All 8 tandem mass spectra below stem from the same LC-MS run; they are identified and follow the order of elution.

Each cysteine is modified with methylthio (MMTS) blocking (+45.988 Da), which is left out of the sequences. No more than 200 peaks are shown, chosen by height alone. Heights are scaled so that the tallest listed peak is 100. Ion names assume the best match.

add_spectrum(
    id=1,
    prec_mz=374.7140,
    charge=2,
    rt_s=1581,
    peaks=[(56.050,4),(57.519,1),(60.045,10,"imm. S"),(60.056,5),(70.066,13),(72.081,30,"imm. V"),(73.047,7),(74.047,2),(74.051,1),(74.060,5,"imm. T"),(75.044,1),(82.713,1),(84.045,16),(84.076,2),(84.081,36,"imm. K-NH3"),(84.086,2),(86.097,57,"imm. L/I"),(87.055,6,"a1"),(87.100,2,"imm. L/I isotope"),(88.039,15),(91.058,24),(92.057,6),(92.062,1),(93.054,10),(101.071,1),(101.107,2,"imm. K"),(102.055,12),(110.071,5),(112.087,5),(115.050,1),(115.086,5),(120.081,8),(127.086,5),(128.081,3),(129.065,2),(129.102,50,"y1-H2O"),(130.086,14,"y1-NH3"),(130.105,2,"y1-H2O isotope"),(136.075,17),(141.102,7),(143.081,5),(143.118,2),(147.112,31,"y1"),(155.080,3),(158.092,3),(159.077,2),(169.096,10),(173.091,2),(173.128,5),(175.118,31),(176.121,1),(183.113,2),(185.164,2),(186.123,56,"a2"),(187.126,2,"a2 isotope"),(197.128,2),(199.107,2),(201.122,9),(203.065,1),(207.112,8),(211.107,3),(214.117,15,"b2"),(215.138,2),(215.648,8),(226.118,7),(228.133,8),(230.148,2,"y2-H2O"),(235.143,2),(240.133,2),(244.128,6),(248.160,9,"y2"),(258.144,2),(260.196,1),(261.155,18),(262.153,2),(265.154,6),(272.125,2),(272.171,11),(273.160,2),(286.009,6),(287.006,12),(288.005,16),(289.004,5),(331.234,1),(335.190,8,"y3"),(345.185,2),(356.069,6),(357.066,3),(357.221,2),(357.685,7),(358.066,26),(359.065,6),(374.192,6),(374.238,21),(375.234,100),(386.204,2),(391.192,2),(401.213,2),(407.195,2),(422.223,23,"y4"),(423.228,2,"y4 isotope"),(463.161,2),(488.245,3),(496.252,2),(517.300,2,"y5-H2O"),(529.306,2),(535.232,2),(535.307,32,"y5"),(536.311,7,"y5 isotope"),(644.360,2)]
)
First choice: NVISSTK
Estimated confidence: 98%

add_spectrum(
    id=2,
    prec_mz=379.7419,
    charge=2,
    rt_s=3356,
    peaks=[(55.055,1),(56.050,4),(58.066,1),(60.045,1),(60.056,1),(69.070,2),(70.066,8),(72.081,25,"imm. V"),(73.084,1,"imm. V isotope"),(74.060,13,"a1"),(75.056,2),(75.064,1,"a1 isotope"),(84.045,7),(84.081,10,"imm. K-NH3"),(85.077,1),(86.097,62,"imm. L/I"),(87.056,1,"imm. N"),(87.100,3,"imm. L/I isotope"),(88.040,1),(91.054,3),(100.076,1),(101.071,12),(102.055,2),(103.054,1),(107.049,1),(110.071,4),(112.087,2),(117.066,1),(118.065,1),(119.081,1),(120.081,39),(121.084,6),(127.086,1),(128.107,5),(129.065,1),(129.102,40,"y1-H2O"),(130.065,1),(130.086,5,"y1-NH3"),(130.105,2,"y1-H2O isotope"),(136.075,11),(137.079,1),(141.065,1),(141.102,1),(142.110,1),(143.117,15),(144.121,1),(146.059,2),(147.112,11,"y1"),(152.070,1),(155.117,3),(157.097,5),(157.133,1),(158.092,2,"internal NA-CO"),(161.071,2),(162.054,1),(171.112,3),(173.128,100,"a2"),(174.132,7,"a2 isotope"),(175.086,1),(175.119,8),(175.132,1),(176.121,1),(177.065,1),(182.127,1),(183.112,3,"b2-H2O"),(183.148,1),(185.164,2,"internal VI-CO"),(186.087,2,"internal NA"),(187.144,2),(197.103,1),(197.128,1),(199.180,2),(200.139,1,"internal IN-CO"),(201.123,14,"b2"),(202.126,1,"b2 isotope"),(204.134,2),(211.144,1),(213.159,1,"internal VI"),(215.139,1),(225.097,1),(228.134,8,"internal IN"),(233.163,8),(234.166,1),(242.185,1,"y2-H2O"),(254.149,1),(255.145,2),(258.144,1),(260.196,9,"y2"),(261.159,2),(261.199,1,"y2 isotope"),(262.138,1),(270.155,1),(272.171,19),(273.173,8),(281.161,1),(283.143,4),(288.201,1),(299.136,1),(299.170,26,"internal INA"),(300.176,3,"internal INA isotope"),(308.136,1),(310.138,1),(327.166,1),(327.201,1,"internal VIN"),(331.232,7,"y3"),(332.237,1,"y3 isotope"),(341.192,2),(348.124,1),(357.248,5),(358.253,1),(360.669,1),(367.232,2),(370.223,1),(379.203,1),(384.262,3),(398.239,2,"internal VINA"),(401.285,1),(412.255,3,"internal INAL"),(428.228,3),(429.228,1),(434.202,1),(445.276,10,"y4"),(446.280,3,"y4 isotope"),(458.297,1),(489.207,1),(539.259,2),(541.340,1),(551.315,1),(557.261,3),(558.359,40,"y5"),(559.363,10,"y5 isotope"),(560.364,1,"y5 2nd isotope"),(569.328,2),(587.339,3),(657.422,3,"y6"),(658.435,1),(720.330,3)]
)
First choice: TVINALK
Estimated confidence: 99%

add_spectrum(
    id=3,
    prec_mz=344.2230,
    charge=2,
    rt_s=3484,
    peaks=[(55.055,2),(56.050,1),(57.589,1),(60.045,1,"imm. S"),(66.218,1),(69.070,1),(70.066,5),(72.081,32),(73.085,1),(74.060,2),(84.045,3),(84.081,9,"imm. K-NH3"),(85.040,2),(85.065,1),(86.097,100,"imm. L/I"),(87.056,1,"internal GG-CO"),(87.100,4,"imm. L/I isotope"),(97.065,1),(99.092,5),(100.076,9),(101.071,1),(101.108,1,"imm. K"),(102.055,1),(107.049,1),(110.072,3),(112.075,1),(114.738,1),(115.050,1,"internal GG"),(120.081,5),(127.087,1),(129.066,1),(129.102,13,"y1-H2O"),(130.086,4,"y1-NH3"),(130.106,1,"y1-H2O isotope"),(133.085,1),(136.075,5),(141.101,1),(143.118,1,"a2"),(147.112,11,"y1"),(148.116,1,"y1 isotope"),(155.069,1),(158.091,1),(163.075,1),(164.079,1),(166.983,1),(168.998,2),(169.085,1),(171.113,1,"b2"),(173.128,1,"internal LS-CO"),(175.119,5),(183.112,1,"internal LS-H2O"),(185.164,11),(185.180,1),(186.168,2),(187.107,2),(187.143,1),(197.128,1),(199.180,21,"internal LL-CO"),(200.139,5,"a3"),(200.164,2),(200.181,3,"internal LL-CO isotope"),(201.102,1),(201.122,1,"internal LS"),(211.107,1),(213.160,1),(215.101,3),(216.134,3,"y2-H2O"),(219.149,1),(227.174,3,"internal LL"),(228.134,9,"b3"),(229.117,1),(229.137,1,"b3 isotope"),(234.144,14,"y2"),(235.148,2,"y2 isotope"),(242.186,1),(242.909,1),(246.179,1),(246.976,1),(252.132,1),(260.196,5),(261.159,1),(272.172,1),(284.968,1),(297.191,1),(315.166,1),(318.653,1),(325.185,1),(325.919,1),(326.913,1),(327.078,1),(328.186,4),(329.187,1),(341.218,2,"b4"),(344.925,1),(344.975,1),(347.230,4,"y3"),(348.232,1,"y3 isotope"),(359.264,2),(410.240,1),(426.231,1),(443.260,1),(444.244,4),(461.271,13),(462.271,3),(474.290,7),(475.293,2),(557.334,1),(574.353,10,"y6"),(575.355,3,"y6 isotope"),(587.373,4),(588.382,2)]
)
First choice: IGGLLSK
Estimated confidence: 95%

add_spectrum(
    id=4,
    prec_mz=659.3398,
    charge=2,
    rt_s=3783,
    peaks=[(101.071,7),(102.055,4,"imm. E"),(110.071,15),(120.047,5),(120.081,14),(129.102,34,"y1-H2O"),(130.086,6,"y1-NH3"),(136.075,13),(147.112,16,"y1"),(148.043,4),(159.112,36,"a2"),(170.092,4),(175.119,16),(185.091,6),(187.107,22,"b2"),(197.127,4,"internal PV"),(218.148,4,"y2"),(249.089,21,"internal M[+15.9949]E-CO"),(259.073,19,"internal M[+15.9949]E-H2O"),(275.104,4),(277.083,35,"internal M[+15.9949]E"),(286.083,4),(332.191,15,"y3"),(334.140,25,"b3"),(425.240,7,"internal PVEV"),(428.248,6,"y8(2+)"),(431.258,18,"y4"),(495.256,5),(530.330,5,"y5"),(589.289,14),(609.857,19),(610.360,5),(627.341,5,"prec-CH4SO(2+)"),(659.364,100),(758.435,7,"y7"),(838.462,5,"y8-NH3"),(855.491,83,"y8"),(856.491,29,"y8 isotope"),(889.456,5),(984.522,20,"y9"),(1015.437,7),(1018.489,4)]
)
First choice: SVM[+15.9949]EPVEVVNAK
Estimated confidence: 99%

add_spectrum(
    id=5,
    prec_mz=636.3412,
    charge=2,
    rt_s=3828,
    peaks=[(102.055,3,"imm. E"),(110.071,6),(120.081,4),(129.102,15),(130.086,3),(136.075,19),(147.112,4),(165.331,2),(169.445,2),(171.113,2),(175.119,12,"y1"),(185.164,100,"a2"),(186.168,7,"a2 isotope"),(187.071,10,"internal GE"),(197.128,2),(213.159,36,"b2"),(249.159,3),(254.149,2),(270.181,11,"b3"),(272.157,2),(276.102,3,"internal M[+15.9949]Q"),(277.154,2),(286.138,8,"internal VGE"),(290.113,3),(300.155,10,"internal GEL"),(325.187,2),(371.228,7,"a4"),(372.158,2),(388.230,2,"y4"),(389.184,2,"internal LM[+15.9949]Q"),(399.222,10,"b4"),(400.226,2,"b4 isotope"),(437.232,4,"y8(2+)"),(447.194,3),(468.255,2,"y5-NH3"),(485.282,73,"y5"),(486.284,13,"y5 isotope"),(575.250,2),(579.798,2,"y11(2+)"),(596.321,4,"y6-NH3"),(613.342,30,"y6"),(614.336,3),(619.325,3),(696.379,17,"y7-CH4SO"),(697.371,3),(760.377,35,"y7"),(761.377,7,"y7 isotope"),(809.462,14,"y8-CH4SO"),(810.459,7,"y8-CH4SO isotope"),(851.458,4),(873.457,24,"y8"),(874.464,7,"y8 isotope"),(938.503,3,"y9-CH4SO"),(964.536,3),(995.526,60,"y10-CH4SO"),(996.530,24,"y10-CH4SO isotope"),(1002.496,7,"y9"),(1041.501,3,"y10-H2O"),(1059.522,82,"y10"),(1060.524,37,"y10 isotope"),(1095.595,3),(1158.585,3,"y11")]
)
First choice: IVGELM[+15.9949]QPGGVR
Estimated confidence: 99%

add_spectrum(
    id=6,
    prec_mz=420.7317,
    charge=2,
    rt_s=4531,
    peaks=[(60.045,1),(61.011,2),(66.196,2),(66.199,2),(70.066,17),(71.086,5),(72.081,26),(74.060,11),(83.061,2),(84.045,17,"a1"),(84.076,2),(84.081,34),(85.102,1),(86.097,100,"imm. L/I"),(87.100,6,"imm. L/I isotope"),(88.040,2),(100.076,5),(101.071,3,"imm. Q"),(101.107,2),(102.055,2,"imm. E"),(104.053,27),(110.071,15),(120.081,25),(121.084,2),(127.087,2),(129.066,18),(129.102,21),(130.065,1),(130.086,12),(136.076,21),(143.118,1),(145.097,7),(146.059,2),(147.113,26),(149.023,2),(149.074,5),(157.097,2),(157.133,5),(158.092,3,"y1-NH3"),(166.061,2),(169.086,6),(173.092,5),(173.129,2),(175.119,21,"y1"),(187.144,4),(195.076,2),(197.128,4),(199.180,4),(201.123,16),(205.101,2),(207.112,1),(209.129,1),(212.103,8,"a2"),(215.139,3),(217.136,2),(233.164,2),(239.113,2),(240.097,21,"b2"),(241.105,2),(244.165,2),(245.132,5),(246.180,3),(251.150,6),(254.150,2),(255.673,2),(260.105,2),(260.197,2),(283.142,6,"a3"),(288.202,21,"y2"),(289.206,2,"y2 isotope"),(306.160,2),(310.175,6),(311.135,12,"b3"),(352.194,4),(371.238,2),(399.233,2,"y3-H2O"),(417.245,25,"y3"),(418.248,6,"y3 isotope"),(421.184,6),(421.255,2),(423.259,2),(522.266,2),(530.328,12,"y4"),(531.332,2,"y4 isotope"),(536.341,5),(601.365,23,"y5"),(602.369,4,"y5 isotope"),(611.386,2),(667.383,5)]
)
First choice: [-17.0265]-QQALELR
Estimated confidence: 99%

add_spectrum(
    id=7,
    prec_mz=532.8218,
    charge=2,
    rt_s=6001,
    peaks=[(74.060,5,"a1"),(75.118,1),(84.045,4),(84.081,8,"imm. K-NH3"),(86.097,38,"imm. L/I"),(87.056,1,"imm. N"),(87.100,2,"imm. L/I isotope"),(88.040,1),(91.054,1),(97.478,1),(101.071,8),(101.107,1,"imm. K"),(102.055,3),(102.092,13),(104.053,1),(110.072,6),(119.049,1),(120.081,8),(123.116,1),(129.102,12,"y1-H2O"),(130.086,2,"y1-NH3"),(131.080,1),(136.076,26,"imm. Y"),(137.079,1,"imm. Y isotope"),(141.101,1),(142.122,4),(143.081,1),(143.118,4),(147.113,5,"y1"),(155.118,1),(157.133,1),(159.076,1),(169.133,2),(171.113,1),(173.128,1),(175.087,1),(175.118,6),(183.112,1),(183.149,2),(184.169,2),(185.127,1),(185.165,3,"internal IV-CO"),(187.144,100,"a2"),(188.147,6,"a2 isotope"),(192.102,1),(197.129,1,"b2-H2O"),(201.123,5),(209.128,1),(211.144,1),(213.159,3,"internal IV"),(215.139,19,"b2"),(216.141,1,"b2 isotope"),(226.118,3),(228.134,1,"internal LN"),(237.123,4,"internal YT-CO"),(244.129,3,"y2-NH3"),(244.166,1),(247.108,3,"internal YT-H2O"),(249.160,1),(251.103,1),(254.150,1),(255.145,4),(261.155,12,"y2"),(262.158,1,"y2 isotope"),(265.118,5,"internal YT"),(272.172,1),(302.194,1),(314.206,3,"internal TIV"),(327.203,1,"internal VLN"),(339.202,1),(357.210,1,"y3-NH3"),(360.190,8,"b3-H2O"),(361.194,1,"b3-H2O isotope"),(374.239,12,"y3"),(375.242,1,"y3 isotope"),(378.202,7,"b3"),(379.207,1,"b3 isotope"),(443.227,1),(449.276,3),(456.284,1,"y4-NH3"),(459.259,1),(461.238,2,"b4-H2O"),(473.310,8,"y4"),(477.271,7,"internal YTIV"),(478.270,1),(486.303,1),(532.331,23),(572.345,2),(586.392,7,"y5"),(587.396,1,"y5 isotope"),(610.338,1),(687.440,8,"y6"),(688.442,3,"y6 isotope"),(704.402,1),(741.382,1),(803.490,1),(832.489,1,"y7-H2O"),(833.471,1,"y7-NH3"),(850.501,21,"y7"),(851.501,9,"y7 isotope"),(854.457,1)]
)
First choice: TIYTIVLNK
Estimated confidence: 99%

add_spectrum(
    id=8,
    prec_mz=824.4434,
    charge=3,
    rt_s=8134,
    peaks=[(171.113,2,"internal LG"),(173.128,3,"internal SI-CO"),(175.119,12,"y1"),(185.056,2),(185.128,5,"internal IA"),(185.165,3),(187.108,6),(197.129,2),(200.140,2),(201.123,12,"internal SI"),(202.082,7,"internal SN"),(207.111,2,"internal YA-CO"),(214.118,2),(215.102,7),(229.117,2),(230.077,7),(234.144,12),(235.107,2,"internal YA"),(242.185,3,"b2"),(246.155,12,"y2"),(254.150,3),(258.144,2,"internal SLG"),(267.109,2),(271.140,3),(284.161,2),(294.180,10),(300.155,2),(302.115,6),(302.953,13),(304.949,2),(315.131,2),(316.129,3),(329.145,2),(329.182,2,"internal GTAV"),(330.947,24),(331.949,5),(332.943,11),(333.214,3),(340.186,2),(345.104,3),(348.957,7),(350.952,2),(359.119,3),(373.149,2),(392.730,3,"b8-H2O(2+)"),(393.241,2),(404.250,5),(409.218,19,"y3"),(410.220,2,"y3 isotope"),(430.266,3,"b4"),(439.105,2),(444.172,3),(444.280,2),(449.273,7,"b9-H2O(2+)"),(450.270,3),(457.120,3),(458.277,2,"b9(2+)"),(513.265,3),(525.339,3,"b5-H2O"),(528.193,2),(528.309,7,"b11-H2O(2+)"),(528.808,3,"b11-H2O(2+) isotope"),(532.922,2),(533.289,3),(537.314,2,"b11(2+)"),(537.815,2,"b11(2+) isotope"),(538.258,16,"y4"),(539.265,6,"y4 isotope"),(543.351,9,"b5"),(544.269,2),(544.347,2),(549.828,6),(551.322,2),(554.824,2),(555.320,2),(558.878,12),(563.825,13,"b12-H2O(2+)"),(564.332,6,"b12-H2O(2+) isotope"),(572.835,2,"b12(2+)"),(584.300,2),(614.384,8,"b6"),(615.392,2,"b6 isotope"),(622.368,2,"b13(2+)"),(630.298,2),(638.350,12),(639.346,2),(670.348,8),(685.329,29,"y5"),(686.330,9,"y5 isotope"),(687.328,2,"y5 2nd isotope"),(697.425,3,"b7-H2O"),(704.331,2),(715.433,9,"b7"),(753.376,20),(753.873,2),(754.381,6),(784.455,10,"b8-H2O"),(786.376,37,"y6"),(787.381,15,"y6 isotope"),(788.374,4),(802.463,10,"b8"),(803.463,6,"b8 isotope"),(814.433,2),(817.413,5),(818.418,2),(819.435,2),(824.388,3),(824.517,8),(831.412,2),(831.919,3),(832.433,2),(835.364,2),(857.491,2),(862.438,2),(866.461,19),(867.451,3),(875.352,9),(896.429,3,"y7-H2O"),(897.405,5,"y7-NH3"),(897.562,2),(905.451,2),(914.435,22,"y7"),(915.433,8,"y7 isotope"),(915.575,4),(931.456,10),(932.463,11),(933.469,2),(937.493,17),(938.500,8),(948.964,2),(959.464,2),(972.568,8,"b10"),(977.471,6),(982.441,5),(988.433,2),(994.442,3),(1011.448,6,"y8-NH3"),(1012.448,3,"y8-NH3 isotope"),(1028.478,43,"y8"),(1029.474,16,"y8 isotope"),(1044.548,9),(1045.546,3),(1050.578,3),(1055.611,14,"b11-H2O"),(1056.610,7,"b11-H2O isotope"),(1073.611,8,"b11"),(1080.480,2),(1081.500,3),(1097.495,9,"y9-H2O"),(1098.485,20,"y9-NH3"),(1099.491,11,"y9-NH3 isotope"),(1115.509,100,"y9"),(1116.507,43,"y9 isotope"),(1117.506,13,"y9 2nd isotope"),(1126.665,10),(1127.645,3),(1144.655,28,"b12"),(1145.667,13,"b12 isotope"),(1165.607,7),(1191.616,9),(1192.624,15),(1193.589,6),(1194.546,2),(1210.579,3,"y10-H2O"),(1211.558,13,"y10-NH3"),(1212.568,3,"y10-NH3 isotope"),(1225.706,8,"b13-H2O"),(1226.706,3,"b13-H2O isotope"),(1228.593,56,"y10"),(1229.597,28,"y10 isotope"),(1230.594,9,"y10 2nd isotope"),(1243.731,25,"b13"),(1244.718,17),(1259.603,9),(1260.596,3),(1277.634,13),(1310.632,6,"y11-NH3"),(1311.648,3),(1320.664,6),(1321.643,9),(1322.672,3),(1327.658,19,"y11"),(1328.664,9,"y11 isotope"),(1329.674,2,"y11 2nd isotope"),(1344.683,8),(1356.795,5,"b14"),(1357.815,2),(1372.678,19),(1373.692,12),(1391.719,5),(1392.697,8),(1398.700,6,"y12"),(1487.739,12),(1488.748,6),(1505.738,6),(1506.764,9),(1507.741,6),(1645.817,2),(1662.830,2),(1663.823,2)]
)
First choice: KITSIATSLGTAVISNQTFEYAR
Estimated confidence: 99%

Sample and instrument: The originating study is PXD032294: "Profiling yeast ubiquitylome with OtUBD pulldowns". The origin of the sample is Saccharomyces cerevisiae. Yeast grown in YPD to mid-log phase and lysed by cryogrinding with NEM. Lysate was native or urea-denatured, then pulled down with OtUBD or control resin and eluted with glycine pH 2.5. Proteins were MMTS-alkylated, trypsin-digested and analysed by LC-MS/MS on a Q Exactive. Sample details: material: whole cell lysate, affinity pulldown eluate; medium: YPD; time: mid-exponential phase. For digestion, trypsin was used. The instrument used was Q Exactive.